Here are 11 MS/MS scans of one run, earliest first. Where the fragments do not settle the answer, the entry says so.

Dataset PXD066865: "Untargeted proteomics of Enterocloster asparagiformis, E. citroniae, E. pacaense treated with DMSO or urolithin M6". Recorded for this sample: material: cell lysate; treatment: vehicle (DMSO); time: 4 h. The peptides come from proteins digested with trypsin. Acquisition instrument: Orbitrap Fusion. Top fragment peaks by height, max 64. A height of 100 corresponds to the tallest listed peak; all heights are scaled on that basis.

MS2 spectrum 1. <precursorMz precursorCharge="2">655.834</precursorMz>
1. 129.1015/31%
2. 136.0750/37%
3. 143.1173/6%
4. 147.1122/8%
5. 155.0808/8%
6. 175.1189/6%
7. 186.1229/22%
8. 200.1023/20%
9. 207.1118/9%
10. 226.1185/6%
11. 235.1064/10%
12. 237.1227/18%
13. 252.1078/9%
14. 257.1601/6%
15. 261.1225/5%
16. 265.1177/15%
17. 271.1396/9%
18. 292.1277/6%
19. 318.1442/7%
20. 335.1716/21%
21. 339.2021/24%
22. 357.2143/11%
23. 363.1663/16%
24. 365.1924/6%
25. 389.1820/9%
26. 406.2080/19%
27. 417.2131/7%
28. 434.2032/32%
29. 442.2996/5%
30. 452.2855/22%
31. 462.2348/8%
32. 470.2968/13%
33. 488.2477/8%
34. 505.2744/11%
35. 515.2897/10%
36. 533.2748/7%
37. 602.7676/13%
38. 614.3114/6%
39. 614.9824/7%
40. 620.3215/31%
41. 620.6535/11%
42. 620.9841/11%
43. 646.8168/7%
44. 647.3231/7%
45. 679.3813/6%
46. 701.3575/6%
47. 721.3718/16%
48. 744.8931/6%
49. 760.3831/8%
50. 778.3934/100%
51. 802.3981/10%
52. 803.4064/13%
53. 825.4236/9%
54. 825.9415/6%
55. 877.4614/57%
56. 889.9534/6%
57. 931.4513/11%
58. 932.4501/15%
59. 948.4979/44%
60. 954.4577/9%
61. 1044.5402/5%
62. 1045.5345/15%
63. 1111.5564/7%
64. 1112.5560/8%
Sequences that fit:
* AGAYAVGTGS[+27.9949]SLTK (uncertain, 40%)
* AGAYAVGTGSS[+27.9949]LTK (uncertain, 40%)
* AGAYAVGTGSSLT[+27.9949]K (outside chance, 10%)
These differ only in where the modification sits.
Measured neutral mass: 1309.653 Da
Fragment matches (first sequence):
y1-H2O: 129.1015
imm(Y): 136.0750
y1: 147.1122
b3: 200.1023
internal AY-CO: 207.1118
internal AY: 235.1064
internal GAY: 292.1277
a4: 335.1716
b4: 363.1663
a5: 406.2080
b5: 434.2032
a6: 505.2744
b6: 533.2748
y6: 620.3215
precursor-NH3++: 647.3231
y7: 721.3718
y8-H2O: 760.3831
y8: 778.3934
y9: 877.4614
y10: 948.4979
y11: 1111.5564
y11 isotope: 1112.5560

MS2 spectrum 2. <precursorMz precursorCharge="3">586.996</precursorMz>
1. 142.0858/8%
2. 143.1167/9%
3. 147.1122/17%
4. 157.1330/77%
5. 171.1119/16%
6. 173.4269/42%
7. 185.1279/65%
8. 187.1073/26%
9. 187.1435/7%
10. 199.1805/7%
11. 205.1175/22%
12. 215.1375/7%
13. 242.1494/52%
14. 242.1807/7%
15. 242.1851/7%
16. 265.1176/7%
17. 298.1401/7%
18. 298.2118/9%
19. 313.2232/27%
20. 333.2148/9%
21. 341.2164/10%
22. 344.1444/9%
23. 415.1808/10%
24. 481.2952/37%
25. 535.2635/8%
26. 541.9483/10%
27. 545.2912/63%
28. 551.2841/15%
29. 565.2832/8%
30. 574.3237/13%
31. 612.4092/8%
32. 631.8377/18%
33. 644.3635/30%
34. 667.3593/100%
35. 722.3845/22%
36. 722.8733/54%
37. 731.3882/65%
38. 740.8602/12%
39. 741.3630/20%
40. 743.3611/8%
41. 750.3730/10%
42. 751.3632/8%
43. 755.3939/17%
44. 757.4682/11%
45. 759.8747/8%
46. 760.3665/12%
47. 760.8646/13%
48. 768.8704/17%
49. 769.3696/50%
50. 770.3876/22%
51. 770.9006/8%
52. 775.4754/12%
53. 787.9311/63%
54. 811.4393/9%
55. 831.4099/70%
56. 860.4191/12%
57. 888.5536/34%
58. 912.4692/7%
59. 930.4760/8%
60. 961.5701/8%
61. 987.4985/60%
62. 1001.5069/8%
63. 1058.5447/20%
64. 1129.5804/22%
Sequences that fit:
* ALLQADADYRPVLKK[+58.0055] (favoured, 65%)
* ALLQADADYRPVLK[+58.0055]K (outside chance, 5%)
These differ only in where the modification sits.
Measured neutral mass: 1757.966 Da
Fragment matches (first sequence):
a2: 157.1330
b2: 185.1279
y1-H2O: 187.1073
y1: 205.1175
y3-NH3++: 215.1375
b3: 298.2118
y2: 333.2148
y7++: 481.2952
y9++: 574.3237
y10++: 631.8377
y11++: 667.3593
y12-H2O++: 722.3845
y12-NH3++: 722.8733
y12++: 731.3882
y13++: 787.9311
y7: 961.5701

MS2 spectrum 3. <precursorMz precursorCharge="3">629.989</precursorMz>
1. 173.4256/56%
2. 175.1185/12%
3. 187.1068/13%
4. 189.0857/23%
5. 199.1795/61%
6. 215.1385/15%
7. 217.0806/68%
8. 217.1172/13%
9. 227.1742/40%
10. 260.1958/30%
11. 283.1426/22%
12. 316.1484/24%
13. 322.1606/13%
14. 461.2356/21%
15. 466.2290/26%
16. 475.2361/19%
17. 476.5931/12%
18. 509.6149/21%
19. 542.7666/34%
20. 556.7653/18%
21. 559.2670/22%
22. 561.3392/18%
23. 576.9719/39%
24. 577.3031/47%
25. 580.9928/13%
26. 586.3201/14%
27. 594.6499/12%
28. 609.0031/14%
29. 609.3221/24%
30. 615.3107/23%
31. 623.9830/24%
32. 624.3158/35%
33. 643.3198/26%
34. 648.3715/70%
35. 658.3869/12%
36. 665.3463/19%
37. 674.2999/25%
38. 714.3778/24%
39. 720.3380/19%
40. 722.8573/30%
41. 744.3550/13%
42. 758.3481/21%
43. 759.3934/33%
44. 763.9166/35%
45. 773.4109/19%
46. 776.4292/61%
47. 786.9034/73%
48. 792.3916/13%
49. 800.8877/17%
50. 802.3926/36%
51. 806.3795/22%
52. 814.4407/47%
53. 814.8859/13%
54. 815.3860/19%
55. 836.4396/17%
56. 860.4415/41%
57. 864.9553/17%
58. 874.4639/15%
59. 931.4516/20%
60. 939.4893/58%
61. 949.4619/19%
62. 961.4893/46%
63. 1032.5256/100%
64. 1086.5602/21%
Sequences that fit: not identified
Measured neutral mass: 1886.945 Da

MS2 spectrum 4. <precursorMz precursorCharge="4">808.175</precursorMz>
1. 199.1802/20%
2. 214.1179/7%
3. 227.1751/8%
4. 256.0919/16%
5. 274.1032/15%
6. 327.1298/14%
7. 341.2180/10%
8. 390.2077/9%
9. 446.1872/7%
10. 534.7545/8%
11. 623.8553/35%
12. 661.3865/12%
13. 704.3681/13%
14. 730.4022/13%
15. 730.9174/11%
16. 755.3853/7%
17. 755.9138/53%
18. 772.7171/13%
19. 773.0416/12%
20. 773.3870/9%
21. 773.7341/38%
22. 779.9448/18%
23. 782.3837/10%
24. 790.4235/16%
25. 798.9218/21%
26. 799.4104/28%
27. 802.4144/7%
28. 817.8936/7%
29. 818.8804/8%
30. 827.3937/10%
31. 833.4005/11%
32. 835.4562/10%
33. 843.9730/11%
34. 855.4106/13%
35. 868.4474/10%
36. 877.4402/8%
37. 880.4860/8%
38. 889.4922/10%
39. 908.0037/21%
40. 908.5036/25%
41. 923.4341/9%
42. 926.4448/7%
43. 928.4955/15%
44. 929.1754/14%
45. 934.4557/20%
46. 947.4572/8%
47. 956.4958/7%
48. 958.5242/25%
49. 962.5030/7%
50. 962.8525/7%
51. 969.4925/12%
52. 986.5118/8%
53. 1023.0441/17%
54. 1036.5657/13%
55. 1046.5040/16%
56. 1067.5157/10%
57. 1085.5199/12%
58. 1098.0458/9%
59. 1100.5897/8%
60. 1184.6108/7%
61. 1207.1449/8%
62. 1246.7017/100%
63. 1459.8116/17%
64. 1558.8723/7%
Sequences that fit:
* GDTATGANKPATVETGAQVNVPLFVETGDKIK via the M+1 peak (probable, 90%)
Mods: none
Protein match: Elongation factor P (efp, C0D2Z5)
Protein's organism: [Clostridium] asparagiforme
Measured neutral mass: 3228.671 Da (M+1 peak)
Fragment matches:
internal VN: 214.1179
b3-H2O: 256.0919
b3: 274.1032
b4-H2O: 327.1298
b5: 446.1872
b12-NH3++: 534.7545
y11++: 623.8553
y6: 661.3865
y13++: 730.4022
y14++: 779.9448
y7: 790.4235
b18-NH3++: 827.3937
y15-NH3++: 835.4562
y15++: 843.9730
y8: 889.4922
y17++: 908.0037
y17++ isotope: 908.5036
y27+++: 928.4955
y18++: 958.5242
y19++: 1023.0441
y9: 1036.5657
b12-H2O: 1067.5157
b12: 1085.5199
y23++: 1207.1449
y11: 1246.7017
y13: 1459.8116
y14: 1558.8723

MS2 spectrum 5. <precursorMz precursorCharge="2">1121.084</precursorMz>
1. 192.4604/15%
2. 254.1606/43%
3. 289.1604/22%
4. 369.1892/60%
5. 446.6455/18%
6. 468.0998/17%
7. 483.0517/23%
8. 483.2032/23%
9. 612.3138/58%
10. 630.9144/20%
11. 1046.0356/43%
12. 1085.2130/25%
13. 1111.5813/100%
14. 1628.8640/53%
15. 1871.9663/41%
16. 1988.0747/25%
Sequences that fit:
* RPDKDAQLVAESIASQLENR via the M+1 peak (uncertain, 60%)
Measured neutral mass: 2240.153 Da (M+1 peak)
Fragment matches:
b2: 254.1606
y2: 289.1604
b3: 369.1892
b5: 612.3138
precursor-H2O++: 1111.5813
y15: 1628.8640
y17: 1871.9663

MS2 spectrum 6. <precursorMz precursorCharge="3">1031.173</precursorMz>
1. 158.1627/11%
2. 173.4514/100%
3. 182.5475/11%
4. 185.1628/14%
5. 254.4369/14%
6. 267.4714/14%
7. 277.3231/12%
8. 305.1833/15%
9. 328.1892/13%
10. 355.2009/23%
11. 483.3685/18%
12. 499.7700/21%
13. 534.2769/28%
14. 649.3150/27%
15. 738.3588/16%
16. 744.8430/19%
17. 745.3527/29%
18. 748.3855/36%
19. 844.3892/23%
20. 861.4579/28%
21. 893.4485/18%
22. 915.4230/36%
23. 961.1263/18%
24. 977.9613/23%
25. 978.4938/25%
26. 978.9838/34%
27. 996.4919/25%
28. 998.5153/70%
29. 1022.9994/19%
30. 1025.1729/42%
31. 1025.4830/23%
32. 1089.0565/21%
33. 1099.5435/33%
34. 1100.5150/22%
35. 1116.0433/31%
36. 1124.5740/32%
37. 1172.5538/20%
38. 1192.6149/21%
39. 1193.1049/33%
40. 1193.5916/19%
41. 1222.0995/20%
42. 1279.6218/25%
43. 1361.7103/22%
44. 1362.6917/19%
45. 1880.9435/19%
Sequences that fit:
* VLDYSEHALASGSGAEAASYIHLVDQTTGK via the M+1 peak (probable, 90%)
Mods: none
Protein match: 2-isopropylmalate synthase (leuA, A0A3E2VT96)
Protein's organism: Enterocloster citroniae
Measured neutral mass: 3090.497 Da (M+1 peak)
Fragment matches:
a2: 185.1628
y3: 305.1833
b3: 328.1892
y9++: 499.7700
y6: 649.3150
y7: 748.3855
b7: 844.3892
y8: 861.4579
b8: 915.4230
y20++: 996.4919
y9: 998.5153
y21-H2O++: 1022.9994
precursor-NH3+++: 1025.1729
b10: 1099.5435
y24++: 1192.6149
y12: 1361.7103

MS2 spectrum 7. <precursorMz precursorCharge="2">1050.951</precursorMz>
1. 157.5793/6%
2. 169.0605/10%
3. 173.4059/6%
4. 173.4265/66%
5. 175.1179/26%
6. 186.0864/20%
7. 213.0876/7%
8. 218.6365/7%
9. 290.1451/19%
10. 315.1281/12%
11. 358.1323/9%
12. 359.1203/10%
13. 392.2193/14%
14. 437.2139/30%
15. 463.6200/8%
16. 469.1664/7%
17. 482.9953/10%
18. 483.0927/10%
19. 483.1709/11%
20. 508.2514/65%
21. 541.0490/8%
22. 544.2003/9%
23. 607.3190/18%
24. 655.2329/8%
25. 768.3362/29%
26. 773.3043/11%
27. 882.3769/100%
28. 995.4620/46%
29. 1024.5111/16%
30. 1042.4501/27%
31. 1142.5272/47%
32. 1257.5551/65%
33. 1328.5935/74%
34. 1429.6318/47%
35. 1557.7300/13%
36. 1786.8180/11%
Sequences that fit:
* GQEGGDQTADFINC[+58.0055]VAFDR (probable, 90%)
Measured neutral mass: 2099.887 Da
Fragment matches:
b2-NH3: 169.0605
y1: 175.1179
b2: 186.0864
y2: 290.1451
b3: 315.1281
internal GGDQ: 358.1323
internal EGGD: 359.1203
y3: 437.2139
y4: 508.2514
b6: 544.2003
y5: 607.3190
b7-NH3: 655.2329
y6: 768.3362
b8: 773.3043
y7: 882.3769
y8: 995.4620
y9: 1142.5272
y10: 1257.5551
y11: 1328.5935
y12: 1429.6318

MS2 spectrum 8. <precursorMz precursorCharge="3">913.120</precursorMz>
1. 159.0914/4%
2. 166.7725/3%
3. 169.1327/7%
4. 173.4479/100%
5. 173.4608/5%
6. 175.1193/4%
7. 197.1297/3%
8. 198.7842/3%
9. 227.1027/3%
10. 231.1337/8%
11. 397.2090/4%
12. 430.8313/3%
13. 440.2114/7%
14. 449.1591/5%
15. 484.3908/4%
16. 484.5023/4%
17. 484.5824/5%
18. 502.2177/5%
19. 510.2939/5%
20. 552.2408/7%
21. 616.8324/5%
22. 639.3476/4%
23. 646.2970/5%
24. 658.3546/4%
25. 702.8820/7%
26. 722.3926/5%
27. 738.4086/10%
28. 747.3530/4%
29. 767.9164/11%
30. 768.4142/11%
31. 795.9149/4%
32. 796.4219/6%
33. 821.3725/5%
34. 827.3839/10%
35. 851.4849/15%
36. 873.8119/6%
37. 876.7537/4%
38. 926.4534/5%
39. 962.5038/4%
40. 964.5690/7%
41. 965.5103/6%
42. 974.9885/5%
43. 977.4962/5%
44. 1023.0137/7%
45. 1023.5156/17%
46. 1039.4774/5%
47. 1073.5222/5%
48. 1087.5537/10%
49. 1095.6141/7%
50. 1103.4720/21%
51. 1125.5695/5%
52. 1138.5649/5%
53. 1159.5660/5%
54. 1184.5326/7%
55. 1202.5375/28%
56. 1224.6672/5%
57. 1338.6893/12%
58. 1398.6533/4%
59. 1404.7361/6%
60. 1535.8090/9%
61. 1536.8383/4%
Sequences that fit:
* EM[+15.9949]PTRDEIDVPVNEMLIVELYSK via the M+1 peak (secure, 98%)
Mods: oxidation on M2
Measured neutral mass: 2736.338 Da (M+1 peak)
Fragment matches:
y3: 397.2090
internal PVNE: 440.2114
y4: 510.2939
b9++: 552.2408
y5: 639.3476
y6: 738.4086
y13++: 767.9164
y13++ isotope: 768.4142
b14++: 821.3725
y7: 851.4849
y8: 964.5690
b9-CH4SO: 1039.4774
y9: 1095.6141
b9: 1103.4720
b10-H2O: 1184.5326
b10: 1202.5375
y10: 1224.6672
y11: 1338.6893
b12: 1398.6533

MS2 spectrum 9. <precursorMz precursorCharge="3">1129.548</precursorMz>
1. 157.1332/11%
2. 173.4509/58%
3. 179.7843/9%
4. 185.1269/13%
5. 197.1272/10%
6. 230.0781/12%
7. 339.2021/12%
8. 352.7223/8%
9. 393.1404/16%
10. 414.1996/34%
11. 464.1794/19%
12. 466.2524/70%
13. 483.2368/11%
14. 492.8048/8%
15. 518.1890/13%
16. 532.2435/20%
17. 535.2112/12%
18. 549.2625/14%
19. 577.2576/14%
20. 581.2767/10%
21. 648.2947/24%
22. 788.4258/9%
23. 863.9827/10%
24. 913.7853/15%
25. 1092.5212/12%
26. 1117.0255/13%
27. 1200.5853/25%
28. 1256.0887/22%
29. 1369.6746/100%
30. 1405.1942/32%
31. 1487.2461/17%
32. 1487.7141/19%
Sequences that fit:
* ALNDYAPIQSGIMSTIHAYTGDQMILDGPHR via the M+1 peak (uncertain, 60%)
Measured neutral mass: 3385.622 Da (M+1 peak)
Fragment matches:
a2: 157.1332
b2: 185.1269
internal ND: 230.0781
internal PIQ: 339.2021
internal NDY: 393.1404
b4: 414.1996
internal NDYA: 464.1794
y4: 466.2524
b5: 577.2576
y5: 581.2767
b6: 648.2947
y22++: 1200.5853
y23-NH3++: 1256.0887
y25++: 1369.6746
y26++: 1405.1942

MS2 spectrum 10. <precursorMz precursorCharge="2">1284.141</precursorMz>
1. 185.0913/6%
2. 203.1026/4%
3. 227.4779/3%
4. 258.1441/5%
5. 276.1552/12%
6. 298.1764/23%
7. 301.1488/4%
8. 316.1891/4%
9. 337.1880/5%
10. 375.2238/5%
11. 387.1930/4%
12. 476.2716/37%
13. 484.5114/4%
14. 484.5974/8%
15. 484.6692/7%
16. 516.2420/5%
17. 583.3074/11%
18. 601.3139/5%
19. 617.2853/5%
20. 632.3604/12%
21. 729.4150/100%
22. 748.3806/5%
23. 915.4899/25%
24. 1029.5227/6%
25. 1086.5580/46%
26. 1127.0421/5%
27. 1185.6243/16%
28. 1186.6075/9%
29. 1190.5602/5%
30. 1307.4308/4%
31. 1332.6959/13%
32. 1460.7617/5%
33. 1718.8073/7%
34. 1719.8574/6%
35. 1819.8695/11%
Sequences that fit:
* TTLFN[+0.9840]GLTGSNQFVGNWPGVTVEK (probable, 85%)
* TTLFNGLTGSN[+0.9840]QFVGNWPGVTVEK (outside chance, 5%)
Mods: deamidation on N5
Measured neutral mass: 2566.267 Da
Fragment matches (first sequence):
b2-H2O: 185.0913
b2: 203.1026
y2-H2O: 258.1441
y2: 276.1552
b3-H2O: 298.1764
b3: 316.1891
y3: 375.2238
y4: 476.2716
internal PGVTVE: 583.3074
y6: 632.3604
y7: 729.4150
b7: 748.3806
y8: 915.4899
y10: 1086.5580
y11: 1185.6243
y12: 1332.6959
y13: 1460.7617

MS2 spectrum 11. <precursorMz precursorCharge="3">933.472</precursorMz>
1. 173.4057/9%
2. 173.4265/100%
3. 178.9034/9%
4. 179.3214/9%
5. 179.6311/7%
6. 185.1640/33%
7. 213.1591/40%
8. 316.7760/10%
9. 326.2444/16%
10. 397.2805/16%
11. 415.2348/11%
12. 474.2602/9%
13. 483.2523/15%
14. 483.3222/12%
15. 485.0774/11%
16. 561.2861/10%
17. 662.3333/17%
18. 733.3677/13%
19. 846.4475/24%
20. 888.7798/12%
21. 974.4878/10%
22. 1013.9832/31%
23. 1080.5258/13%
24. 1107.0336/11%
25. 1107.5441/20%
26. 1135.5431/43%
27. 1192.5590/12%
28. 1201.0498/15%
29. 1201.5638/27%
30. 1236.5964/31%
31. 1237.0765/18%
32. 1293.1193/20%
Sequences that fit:
* VIIAMGSVNDTIEETIDYMLKQGEK via the M+1 peak (probable, 90%)
Mods: none
Protein match: Pyruvate flavodoxin/ferredoxin oxidoreductase, thiamine diP-binding domain protein (CLOSTASPAR_03271, C0D1Y2)
Protein's organism: [Clostridium] asparagiforme
Measured neutral mass: 2797.394 Da (M+1 peak)
Fragment matches:
a2: 185.1640
b2: 213.1591
b3: 326.2444
b4: 397.2805
y17++: 1013.9832
y19++: 1107.0336
y19++ isotope: 1107.5441
y20++: 1135.5431
y21-NH3++: 1192.5590
y23++: 1293.1193